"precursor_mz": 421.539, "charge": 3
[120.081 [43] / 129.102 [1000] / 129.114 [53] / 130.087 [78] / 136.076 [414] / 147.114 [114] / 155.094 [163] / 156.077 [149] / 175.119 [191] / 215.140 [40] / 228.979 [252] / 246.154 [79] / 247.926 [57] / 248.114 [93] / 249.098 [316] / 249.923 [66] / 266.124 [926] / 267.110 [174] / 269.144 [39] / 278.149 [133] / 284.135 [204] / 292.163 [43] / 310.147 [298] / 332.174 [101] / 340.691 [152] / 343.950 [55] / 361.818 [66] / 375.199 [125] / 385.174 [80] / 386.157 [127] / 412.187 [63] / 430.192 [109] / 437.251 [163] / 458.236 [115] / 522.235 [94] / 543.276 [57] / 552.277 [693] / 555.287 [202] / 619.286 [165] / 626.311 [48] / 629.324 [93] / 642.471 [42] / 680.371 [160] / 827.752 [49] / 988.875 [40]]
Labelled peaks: 175.12 is y1 | 246.15 is y2 | 375.20 is y3 | 522.24 is y4 | 619.29 is y5 | 310.15 is y5++ | 430.19 is b4 | 543.28 is b5 | 458.24 is y4-CH4SO | 555.29 is y5-CH4SO | 278.15 is y5-CH4SO++ | 626.31 is b6-H2O | 129.11 is immonium R
Call: GDKEITPM(+15.99)EAR
Certainty: 0.99
Chemical formula: C51H87N15O20S; Calculated monoisotopic mass: 1261.5973 Da; Matched intensity: 22%; Bonds covered: 7 of 10; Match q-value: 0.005; Measured neutral mass: 1261.595 Da; Order not fixed by the main ion series: G1-E4

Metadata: Sample conditions: organism: Metallosphaera javensis and Candidatus Micrarchaeota ARM-1; material: whole cells; treatment: co-culture with symbiont ARM-1. The peptides result from digestion with trypsin. How were the spectra acquired? On Orbitrap Exploris 480, using HCD.